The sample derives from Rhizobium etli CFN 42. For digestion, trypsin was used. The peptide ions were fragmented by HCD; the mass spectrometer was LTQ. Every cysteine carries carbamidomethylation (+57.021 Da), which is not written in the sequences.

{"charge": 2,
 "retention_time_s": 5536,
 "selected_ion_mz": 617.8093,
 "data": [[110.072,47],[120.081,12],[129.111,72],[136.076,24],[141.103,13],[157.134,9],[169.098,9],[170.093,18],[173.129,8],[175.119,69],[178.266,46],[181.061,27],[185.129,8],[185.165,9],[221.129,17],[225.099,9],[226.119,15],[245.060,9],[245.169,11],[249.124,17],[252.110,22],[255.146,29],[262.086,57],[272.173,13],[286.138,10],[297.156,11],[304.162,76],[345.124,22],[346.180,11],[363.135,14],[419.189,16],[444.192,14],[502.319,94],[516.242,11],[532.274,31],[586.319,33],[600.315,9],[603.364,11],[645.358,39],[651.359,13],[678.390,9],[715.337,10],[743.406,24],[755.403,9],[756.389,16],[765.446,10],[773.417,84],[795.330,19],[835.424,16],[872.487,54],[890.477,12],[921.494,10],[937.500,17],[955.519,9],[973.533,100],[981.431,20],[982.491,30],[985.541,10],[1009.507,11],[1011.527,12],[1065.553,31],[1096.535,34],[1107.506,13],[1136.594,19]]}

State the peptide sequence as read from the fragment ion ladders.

The precursor sits at m/z 617.8093 with charge 2+, so the neutral mass is 1233.604 Da.

Take water plus a proton (19.018) as the start and read the y series from the C-terminus:
y1 175.119: +156.101 = R
y2 304.162: +129.043 = E
y3 419.189: +115.027 = D
y4 532.274: +113.085 = L/I
y5 645.358: +113.084 = L/I
y6 773.417: +128.059 = Q
y7 872.487: +99.070 = V
y8 973.533: +101.046 = T
From the last y ion up to MH+: 261.08 = a gap (could be C(+57.02) + T, or M(+15.99) + N, in either order)

b-ion ladder, read starting at the N-terminus, from a single proton (1.007):
b2 262.086: +261.079 = a gap (could be C(+57.02) + T, or M(+15.99) + N, in either order)
b3 363.135: +101.049 = T

Combined: (261.079 Da)TVQLLDER. These steps give only the mass of each gap. L is written for L/I.

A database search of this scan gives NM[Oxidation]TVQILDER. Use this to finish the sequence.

NM[Oxidation] weighs 261.078, for the gap of 261.079.
Peptide mass: 1233.602 Da (calculated).

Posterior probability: 99%
Labelled peaks: 175.119 y1 +R | 304.162 y2 +E | 419.189 y3 +D | 532.274 y4 +L | 645.358 y5 +I | 773.417 y6 +Q | 872.487 y7 +V | 973.533 y8 +T | 262.086 b2 +NM[Oxidation] | 363.135 b3 +T | 755.403 y6-H2O | 756.389 y6-NH3 | 955.519 y8-H2O | 245.060 b2-NH3 | 345.124 b3-H2O | 444.192 b4-H2O